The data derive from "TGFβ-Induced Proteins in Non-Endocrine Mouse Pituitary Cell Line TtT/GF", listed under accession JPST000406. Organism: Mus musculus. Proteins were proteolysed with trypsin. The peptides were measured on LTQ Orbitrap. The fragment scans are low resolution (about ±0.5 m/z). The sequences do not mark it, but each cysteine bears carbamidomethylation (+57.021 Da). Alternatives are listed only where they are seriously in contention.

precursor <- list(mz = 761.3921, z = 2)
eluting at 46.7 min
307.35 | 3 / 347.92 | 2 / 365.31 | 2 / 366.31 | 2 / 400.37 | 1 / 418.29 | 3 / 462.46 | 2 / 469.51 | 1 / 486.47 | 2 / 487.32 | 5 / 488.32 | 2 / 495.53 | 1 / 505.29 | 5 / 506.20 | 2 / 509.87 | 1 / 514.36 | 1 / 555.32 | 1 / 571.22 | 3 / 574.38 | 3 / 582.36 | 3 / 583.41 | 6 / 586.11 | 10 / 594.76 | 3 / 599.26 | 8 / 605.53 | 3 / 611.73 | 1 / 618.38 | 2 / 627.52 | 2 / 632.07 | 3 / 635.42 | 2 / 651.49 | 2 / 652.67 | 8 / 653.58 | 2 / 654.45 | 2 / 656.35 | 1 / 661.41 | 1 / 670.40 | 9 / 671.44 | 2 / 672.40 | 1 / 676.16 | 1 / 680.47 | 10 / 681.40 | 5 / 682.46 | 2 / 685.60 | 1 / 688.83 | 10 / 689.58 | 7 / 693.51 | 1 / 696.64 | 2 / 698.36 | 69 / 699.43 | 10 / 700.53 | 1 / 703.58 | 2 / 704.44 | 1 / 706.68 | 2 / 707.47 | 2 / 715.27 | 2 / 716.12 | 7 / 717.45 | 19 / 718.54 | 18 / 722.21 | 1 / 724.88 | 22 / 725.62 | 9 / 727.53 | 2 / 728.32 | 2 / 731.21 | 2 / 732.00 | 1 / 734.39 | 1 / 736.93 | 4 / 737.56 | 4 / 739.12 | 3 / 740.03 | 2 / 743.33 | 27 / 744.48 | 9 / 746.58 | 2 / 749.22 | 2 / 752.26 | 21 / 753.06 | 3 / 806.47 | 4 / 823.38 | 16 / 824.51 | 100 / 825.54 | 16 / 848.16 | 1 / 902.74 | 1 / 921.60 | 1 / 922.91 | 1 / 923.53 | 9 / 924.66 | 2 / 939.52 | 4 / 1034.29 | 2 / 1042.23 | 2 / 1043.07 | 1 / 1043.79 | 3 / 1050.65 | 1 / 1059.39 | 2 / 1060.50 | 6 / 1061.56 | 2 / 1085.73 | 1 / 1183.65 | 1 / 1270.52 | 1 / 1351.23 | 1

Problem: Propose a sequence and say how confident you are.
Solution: FADQHVPGSPFSVK(+6) - secure, 99%

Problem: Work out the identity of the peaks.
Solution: a5 (571.22); b5-NH3 (582.36); y5 (583.41); y11-H2O++ (586.11); b5 (599.26); y6 (670.40); y6 isotope (671.44); b6-H2O (680.47); b6 (698.36); b6 isotope (699.43); y7 (727.53); prec-H2O++ (752.26); y8-H2O (806.47); y8 (824.51); y8 isotope (825.54); y9 (923.53); y9 isotope (924.66); b9 (939.52)

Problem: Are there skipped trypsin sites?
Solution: There are none.

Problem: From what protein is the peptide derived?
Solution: Filamin-A (Flna, Q8BTM8), residues 2120 to 2133.